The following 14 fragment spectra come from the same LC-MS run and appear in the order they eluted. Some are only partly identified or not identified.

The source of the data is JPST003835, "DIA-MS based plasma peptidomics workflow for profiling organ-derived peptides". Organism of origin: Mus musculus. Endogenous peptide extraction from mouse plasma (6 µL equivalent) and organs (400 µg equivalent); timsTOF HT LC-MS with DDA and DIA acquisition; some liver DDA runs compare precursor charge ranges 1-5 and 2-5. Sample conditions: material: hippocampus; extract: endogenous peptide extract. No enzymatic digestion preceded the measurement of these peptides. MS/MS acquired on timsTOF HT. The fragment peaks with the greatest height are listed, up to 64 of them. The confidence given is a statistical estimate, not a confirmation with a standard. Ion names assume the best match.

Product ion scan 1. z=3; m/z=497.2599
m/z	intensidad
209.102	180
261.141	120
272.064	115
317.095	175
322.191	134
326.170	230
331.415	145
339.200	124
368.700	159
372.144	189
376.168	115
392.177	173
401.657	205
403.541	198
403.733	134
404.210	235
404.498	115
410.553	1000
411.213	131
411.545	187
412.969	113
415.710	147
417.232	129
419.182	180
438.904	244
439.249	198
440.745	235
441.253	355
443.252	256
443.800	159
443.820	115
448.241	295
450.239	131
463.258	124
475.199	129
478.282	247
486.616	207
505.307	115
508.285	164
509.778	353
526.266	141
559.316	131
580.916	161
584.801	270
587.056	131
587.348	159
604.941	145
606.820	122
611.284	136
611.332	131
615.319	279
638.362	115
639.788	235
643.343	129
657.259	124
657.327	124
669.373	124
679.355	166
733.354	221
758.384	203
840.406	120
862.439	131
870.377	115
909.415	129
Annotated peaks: 261.141 y2 +LE; 376.168 y3 +D; 584.801 y10++; 209.102 b2 +HA; 322.191 b3 +L; 440.745 b8++; 615.319 b11++ +HPD
Possible peptides:
* HALPPARHHPDLE | 0.90
Precursor error: -0.5 ppm
Source protein: Neurosecretory protein VGF (Vgf, Q0VGU4)
Order not shown by the fragments: H1-A2, P4-H8, H9-P10, L12-E13

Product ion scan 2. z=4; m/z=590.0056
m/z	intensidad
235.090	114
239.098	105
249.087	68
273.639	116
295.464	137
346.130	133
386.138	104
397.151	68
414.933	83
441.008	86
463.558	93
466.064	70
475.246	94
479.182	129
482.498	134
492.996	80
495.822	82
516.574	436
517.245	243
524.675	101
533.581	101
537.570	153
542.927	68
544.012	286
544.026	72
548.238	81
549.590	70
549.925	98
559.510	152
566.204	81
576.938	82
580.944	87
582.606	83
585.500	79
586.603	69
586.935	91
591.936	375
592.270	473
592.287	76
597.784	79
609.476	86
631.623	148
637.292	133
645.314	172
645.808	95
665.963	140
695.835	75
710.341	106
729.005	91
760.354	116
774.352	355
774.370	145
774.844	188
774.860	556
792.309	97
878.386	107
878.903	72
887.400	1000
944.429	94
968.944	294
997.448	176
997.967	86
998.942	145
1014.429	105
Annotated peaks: 235.090 y2 +ES; 665.963 y17+++; 475.246 b4; 273.639 b5++ +A; 645.314 b11++; 774.352 b13++ +EE; 516.574 b13+++; 887.400 b15++ +PE; 591.936 b15+++; 968.944 b16++ +Y; 997.448 b17++ +G; 346.130 y3-H2O; 566.204 y5-H2O; 792.309 y7-H2O; 878.386 b15-H2O++; 878.903 b15-NH3++; 585.500 precursor-H2O++++; 479.182 internal EYGE; 592.270 b15+++ iso1; 774.860 b13++ iso1
Possible peptides:
* SHHLAHYRASEEEPEYGEES | 0.90
Precursor error: -2.5 ppm
Source protein: Secretogranin-1 (Chgb, P16014)
Order not shown by the fragments: S1-H3, H6-E11, P14-E15, E19-S20

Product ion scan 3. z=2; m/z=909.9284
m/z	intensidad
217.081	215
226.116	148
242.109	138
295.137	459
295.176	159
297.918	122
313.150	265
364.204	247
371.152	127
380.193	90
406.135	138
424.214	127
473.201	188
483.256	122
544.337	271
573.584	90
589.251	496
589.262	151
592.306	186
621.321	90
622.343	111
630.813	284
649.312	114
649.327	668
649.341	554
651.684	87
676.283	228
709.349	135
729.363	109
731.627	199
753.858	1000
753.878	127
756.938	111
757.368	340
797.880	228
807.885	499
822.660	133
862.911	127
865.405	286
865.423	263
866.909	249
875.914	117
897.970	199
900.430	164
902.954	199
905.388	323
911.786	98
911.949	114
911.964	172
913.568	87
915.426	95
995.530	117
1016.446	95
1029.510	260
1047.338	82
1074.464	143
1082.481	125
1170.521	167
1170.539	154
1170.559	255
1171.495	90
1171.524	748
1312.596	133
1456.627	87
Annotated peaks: 589.251 y6; 676.283 y7 +S; 1016.446 y10 +PKD; 1170.521 y12 +PG; 1312.596 y14 +AA; 753.858 y16++ +PP; 226.116 b3 +PGA; 313.150 b4 +S; 649.327 b8; 757.368 b17++; 807.885 b18++ +T; 865.405 b19++ +D; 295.137 b4-H2O; 371.152 internal SPGE
Possible peptides:
* PGASPPAAPGPKDSPGETDA | 0.99
Precursor error: -0.5 ppm
Source protein: Glutaminase kidney isoform, mitochondrial (Gls, D3Z7P3)
Order not shown by the fragments: P1-A3, P9-G10, P11-D13, P15-E17

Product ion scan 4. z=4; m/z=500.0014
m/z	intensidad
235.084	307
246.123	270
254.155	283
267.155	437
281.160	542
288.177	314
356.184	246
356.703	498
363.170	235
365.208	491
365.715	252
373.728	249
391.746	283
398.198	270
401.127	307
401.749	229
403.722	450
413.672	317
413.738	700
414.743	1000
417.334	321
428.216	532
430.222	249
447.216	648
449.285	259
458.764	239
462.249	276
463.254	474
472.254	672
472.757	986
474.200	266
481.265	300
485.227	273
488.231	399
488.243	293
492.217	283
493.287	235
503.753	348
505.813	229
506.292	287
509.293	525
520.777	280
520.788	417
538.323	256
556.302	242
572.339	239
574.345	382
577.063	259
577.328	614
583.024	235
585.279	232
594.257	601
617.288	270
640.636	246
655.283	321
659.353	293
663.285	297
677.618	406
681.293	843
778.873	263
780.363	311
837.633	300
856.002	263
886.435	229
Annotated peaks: 447.216 y4; 594.257 y5 +M[Oxidation]; 681.293 y6 +S; 488.231 b4; 365.208 b6++ +KL; 414.743 b7++ +V; 472.254 b8++ +D; 520.788 b9++ +P; 577.328 b10++ +L; 617.288 y6-CH4SO; 663.285 y6-H2O; 413.672 y7-H2O++; 356.184 b3-H2O; 356.703 b6-NH3++; 463.254 b8-H2O++; 363.170 internal SM[Oxidation]K; 493.287 internal HNKL
Possible peptides:
* HVHNKLVDPLYSM[Oxidation]KEGN | 0.99
Precursor error: -3.6 ppm
Source protein: Glucosamine-6-phosphate deaminase 2 (Gnpda2, Q9CRC9)
Order not shown by the fragments: H1-N4, K5-L6, K14-N17

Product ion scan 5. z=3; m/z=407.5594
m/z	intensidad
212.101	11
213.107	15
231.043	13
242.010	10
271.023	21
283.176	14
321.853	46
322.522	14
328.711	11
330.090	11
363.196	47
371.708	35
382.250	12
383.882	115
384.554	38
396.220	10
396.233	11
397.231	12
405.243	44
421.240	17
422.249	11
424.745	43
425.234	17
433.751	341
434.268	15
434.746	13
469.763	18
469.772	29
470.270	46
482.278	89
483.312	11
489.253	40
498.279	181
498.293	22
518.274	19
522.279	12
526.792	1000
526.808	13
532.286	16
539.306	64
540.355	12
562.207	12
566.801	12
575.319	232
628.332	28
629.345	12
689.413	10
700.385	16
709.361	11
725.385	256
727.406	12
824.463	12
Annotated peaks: 489.253 y4; 371.708 y6++ +PR; 421.240 y7++ +V; 469.772 y8++ +P; 498.279 y9++ +G; 526.792 y10++ +G; 575.319 y11++ +P; 383.882 y11+++; 628.332 y5-NH3; 725.385 y6-NH3; 363.196 y6-NH3++; 824.463 y7-NH3; 518.274 y10-NH3++; 566.801 y11-NH3++; 212.101 internal PGG
Possible peptides:
* APGGPVPRAGRW | 0.99
Precursor error: -0.9 ppm
Source protein: Sortilin (Sort1, Q6PHU5)
Order not shown by the fragments: P7-R8, A9-W12

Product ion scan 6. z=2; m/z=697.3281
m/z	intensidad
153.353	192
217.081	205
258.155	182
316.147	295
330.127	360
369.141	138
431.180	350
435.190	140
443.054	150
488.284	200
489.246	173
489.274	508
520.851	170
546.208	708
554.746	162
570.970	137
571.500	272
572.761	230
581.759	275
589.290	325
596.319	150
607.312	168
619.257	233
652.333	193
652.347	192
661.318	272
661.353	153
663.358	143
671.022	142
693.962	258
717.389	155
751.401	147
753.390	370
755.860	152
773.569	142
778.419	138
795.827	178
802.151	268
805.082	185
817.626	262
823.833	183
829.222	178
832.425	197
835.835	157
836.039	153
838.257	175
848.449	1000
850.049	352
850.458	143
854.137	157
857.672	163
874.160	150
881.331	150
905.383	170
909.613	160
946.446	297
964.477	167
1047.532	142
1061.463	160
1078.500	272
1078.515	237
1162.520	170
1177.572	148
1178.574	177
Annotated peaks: 489.274 y4; 652.333 y5 +Y; 751.401 y6 +V; 848.449 y7 +P; 1078.500 y9 +DD; 1177.572 y10 +V; 589.290 y10++; 217.081 b2 +SE; 316.147 b3 +V; 431.180 b4 +D; 546.208 b5 +D; 905.383 b8 +PVY; 1162.520 b10 +KE; 581.759 b10++; 946.446 y8-NH3; 1061.463 y9-NH3; 572.761 b10-H2O++; 330.127 internal VDD; 488.284 internal PVYK; 1178.574 y10 iso1
Possible peptides:
* SEVDDPVYKEVN | 0.99
Precursor error: +0.5 ppm
Source protein: Receptor-type tyrosine-protein phosphatase N2 (Ptprn2, P80560)
Order not shown by the fragments: S1-E2, K9-E10, V11-N12

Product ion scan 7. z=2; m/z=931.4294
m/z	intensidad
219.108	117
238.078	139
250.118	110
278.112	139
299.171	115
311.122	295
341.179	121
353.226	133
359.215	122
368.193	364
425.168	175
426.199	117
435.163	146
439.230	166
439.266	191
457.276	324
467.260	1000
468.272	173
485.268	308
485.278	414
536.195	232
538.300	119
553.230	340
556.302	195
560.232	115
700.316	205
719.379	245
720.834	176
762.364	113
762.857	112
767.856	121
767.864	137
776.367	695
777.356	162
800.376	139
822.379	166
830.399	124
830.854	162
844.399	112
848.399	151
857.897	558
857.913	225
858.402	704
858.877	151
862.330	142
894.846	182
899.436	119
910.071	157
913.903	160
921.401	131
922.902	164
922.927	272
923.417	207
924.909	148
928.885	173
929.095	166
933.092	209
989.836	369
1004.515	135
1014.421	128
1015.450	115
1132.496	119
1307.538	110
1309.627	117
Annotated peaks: 311.122 y2 +YE; 425.168 y3 +N; 553.230 y4 +Q; 1014.421 y8; 299.171 b3 +ALN; 485.268 b5 +SV; 556.302 b6 +A; 719.379 b7 +Y; 848.399 b8 +E; 1004.515 b9 +R; 1309.627 b12 +SAM[Oxidation]; 776.367 b14++ +QN; 857.897 b15++ +Y; 536.195 y4-NH3; 830.854 y14-NH3++; 368.193 b4-H2O; 467.260 b5-H2O; 538.300 b6-H2O; 830.399 b8-H2O; 767.856 b14-NH3++; 457.276 a5; 922.902 precursor-NH3++; 250.118 internal NY-CO; 278.112 internal NY; 858.402 b15++ iso1
Possible peptides:
* ALNSVAYERSAM[Oxidation]QNYE | 0.99
Precursor error: +7.0 ppm
Source protein: Protachykinin-1 (Tac1, P41539)
Order not shown by the fragments: A1-N3, S4-V5, S10-M12

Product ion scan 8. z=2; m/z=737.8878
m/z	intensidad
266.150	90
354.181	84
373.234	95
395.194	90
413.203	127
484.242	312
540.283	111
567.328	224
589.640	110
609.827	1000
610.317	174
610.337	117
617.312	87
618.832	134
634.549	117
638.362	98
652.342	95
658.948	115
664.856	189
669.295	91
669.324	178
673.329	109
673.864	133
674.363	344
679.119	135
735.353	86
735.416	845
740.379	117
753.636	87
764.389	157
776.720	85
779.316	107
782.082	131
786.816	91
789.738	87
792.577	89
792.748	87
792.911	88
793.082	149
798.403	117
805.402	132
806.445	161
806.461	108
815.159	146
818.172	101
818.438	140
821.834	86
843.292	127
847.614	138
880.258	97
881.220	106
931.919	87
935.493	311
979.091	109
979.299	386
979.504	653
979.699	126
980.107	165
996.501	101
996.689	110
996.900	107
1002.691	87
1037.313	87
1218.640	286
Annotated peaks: 567.328 y5; 638.362 y6 +A; 735.416 y7 +P; 806.445 y8 +A; 935.493 y9 +E; 1218.640 y12 +PSV; 609.827 y12++; 673.864 y13++ +Q; 354.181 b4; 540.283 b6 +SV; 669.324 b7 +E; 664.856 y13-H2O++; 266.150 internal PAP; 413.203 internal PSVE; 484.242 internal PSVEA
Possible peptides:
* GAQPSVEAPAPPRPT | 0.99
Precursor error: +2.3 ppm
Source protein: Mitochondrial glutamate carrier 1 (Slc25a22, Q9D6M3)
Order not shown by the fragments: G1-A2, S5-V6, P11-T15

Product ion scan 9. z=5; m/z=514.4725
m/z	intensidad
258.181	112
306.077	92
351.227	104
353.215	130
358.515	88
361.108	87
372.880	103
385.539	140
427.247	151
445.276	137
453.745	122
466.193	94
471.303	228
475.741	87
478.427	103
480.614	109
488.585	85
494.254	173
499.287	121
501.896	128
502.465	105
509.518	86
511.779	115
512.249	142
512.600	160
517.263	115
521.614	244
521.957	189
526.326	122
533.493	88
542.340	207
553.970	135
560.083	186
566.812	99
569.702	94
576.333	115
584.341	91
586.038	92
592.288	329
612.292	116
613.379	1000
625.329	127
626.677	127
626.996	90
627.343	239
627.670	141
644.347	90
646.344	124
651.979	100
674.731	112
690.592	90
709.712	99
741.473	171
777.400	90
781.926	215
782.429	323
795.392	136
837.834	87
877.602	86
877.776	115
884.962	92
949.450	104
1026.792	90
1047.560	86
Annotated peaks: 471.303 y4; 542.340 y5 +A; 613.379 y6 +A; 741.473 y7 +K; 781.926 y13++; 521.614 y13+++; 592.288 b5; 646.344 y11-H2O++; 512.249 internal PREE; 782.429 y13++ iso1
Possible peptides:
* KWYGGVSDIPREEYFKAAPRKA | 0.90
Precursor error: -0.9 ppm
Source protein: Protein CREG2 (Creg2, Q8BGC9)
Order not shown by the fragments: K1-G5, V6-I9, P10-F15, P19-A22

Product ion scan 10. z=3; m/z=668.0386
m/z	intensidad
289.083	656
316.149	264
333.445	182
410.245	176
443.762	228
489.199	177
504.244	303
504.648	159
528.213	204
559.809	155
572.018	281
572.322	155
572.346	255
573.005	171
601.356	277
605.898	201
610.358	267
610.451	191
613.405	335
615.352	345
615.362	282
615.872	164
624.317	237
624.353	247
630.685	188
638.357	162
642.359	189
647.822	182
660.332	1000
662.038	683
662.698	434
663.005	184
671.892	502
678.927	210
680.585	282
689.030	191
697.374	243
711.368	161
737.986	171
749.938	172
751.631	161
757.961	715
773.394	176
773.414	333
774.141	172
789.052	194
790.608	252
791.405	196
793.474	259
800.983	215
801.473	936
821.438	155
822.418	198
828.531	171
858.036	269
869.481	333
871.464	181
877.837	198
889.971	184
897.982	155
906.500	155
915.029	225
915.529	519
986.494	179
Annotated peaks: 504.244 y4; 660.332 y6 +GV; 773.414 y7 +L; 443.762 y8++ +L; 615.362 y11++ +KKS; 800.983 y15++; 915.029 y17++ +DL; 610.358 y17+++; 289.083 b2 +[Acetyl]-MD; 489.199 b4 +LS; 773.394 b7 +GVK; 615.352 b11++; 671.892 b12++ +L; 749.938 b14++ +GV; 869.481 y8-NH3; 906.500 y17-NH3++; 528.213 b5-H2O; 662.038 precursor-H2O+++; 316.149 internal DLS
Possible peptides:
* [Acetyl]-MDLSGVKKKSLLGVKENN | 0.99
Precursor error: +0.6 ppm
Source protein: RNA-binding protein with serine-rich domain 1 (Rnps1, Q99M28)
Order not shown by the fragments: G5-K7, K8-S10, G13-V14, K15-N18

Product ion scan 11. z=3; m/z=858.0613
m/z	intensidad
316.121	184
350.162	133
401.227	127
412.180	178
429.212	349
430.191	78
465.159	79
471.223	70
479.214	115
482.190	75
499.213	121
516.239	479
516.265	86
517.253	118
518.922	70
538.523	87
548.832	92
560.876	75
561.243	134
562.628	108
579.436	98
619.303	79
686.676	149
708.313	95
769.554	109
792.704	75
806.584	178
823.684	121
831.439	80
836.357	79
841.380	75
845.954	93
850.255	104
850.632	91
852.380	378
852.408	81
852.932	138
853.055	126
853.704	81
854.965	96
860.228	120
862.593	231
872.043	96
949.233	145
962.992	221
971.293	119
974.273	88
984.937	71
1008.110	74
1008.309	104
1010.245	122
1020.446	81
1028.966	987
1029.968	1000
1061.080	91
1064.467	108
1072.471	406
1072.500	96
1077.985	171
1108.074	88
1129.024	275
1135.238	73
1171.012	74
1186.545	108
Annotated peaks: 1028.966 y19++; 1072.471 y20++ +S; 1129.024 y21++ +L; 316.121 b3 +NSN; 429.212 b4 +L; 516.239 b5 +S; 1020.446 y19-NH3++; 412.180 b4-NH3; 499.213 b5-NH3; 841.380 b9-NH3; 852.380 precursor-NH3+++
Possible peptides:
* NSNLSPGTSDTKDLMGNIEQNEHA | 0.60

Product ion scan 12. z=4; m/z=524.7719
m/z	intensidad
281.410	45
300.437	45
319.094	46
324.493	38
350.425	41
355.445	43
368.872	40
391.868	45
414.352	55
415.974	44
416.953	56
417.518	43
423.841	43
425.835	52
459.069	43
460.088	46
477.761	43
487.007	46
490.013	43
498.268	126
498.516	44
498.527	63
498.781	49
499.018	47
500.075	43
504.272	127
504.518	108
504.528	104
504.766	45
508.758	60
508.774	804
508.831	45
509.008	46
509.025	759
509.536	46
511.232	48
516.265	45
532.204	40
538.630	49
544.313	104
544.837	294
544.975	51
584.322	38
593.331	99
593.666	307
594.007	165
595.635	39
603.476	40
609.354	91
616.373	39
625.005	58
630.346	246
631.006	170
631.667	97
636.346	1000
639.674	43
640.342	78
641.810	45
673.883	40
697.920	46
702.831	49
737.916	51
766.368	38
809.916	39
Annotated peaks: 544.313 y6; 544.837 y10++; 609.354 y11++ +E; 673.883 y12++ +E; 737.916 y13++ +Q; 593.331 y15+++ +FR; 636.346 y16+++ +E; 319.094 b2 +[Acetyl]-M[Oxidation]E; 508.774 precursor-CH4SO++++; 509.025 precursor-CH4SO++++ iso1
Possible peptides:
* [Acetyl]-M[Oxidation]EFRQEEFRKLAGRALG | 0.90
Precursor error: -2.3 ppm
Source protein: Vesicular glutamate transporter 1 (Slc17a7, Q3TXX4)
Order not shown by the fragments: F3-R4, F8-L11, A12-G17

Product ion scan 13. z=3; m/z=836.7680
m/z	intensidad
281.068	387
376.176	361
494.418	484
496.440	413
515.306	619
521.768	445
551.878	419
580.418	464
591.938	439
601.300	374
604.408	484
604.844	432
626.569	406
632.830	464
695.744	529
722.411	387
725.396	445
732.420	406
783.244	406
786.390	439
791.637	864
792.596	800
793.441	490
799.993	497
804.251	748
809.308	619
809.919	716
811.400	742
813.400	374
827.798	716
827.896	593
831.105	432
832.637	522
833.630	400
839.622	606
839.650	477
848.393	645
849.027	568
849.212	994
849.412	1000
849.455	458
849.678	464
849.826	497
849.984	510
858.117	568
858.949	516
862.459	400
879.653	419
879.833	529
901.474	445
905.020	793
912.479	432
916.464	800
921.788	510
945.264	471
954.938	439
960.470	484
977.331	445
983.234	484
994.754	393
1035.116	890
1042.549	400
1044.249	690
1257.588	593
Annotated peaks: 811.400 y7; 786.390 b8; 849.455 b16++; 831.105 precursor-NH3+++
Possible peptides:
* APSGRMSVLKNLQSLDPSHRISD | 0.60

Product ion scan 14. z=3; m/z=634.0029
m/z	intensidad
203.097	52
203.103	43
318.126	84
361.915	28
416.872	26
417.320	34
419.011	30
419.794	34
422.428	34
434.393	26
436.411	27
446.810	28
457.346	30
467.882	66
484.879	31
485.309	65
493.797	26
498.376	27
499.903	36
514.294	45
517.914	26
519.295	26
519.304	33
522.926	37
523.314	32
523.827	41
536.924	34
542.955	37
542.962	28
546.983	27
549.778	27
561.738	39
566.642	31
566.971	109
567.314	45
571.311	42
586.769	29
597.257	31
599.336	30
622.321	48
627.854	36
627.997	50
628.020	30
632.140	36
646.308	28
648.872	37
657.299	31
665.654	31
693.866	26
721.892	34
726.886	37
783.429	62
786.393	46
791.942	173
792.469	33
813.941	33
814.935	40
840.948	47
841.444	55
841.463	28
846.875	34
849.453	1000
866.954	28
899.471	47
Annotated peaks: 203.103 y2 +PS; 318.126 y3 +D; 646.308 y6 +QSL; 786.393 b8; 899.471 b9 +L; 514.294 b10++ +K; 571.311 b11++ +N; 627.854 b12++ +L; 791.942 b15++ +QSL; 849.453 b16++ +D; 813.941 y15-H2O++; 726.886 b14-NH3++; 783.429 b15-NH3++; 840.948 b16-NH3++; 627.997 precursor-H2O+++; 841.444 b16-NH3++ iso1
Possible peptides:
* APSGRMSVLKNLQSLDPS | 0.90
Precursor error: -0.8 ppm
Source protein: Cholecystokinin (Cck, P09240)
Order not shown by the fragments: A1-V8, Q13-L15, P17-S18